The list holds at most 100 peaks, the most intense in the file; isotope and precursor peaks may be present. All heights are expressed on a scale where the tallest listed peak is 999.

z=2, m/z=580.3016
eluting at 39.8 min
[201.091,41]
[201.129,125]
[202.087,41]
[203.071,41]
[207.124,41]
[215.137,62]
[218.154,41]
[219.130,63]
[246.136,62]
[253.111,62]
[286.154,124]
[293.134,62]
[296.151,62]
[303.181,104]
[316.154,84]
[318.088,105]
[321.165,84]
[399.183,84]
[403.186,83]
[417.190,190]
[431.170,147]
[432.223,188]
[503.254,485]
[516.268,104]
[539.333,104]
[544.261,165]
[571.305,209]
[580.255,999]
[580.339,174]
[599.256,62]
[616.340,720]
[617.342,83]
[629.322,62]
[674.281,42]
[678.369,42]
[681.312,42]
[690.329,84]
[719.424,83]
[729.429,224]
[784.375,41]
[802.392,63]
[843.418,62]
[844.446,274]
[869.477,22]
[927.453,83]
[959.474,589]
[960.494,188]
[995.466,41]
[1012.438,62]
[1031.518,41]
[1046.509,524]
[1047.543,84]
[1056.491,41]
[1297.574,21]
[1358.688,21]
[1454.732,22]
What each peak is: [(616.340, "y5"), (959.474, "y8"), (1046.509, "y9"), (503.254, "y4"), (844.446, "y7"), (729.429, "y6"), (571.305, "precursor-H2O++"), (432.223, "y3"), (544.261, "b5"), (431.170, "b4"), (286.154, "y2-NH3"), (303.181, "y2"), (516.268, "a5"), (316.154, "b3"), (617.342, "y5 isotope")]
Likeliest peptide: LSDDIIAEQR
How sure: 0.99
Close rivals: none found
Chemical formula: C48H82N14O19; Theoretical neutral mass: 1158.5881 Da; Mass error: +0.5 ppm; Share of listed intensity explained: 52%; Cleavages seen: 8 of 9; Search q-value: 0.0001

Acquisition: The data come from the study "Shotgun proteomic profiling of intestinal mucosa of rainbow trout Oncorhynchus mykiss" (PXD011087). Species of origin: Oncorhynchus mykiss. Experimental condition: material: posterior intestinal mucosa; treatment: Yersinia ruckeri biotype 1 (CSF007-82) bath exposure; time: 3 days post exposure; extract: FASP tryptic digest. Digested with trypsin. Source instrument: TripleTOF 5600.